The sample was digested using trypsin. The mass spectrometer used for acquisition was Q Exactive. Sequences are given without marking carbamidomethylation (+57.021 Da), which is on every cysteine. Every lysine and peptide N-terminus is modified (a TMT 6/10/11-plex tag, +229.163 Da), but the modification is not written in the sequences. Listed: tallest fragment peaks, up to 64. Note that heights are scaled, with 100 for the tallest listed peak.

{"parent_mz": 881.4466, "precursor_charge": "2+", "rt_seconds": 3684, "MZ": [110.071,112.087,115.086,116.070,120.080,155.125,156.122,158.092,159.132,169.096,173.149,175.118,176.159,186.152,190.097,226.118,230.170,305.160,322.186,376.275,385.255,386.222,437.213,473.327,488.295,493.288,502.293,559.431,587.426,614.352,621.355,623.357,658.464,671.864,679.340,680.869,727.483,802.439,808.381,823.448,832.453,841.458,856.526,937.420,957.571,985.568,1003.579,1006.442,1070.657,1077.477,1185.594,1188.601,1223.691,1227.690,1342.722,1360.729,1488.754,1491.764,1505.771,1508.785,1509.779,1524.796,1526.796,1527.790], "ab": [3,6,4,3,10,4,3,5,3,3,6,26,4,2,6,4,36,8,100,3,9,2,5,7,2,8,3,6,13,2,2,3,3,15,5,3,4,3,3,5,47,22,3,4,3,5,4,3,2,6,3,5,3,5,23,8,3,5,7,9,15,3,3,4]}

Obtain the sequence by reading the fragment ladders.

Converting the precursor at m/z 881.4466 (2+) to neutral mass gives 1760.879 Da.

For the y series, read from the C-terminus and start from water plus a proton (19.018):
y1 175.118: +156.100 = R
y2 322.186: +147.068 = F
y3 437.213: +115.027 = D
y5 679.340: +242.127 = possibly E + L/I (order not shown)
y6 808.381: +129.041 = E
y7 937.420: +129.039 = E
Taking the last y ion from MH+ leaves 824.47 = an open gap

Here is the b series, read from the N-terminus and starting from a proton (1.007):
b1 587.426: +586.419 = K(+229.16) with the terminal +229.16
b2 658.464: +71.038 = A

Between the cleavages of b 658.464 and y 937.420, by the precursor mass: 167.01 = S(+79.97)

So far the sequence reads KAS(+79.97)EE{242.127}DFR, with masses in place of the unread parts.

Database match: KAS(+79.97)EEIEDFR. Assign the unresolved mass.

Gap 242.127 -> IE (242.127)
Calculated mass 1760.875 Da; observed 1760.879 Da.

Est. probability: 0.99
Peak identities: [(175.118, "y1"), (322.186, "y2"), (437.213, "y3"), (679.340, "y5"), (808.381, "y6"), (937.420, "y7"), (587.426, "b1"), (658.464, "b2"), (158.092, "y1-NH3"), (305.160, "y2-NH3"), (1006.442, "y8-H3PO4"), (1077.477, "y9-H3PO4"), (727.483, "b3-H3PO4"), (856.526, "b4-H3PO4"), (985.568, "b5-H3PO4"), (493.288, "b5-H3PO4++"), (1227.690, "b7-H3PO4"), (614.352, "b7-H3PO4++"), (1342.722, "b8-H3PO4"), (671.864, "b8-H3PO4++"), (559.431, "a1"), (832.453, "p-H3PO4++"), (112.087, "immonium R-NH3"), (120.080, "immonium F"), (230.170, "cleaved tag")]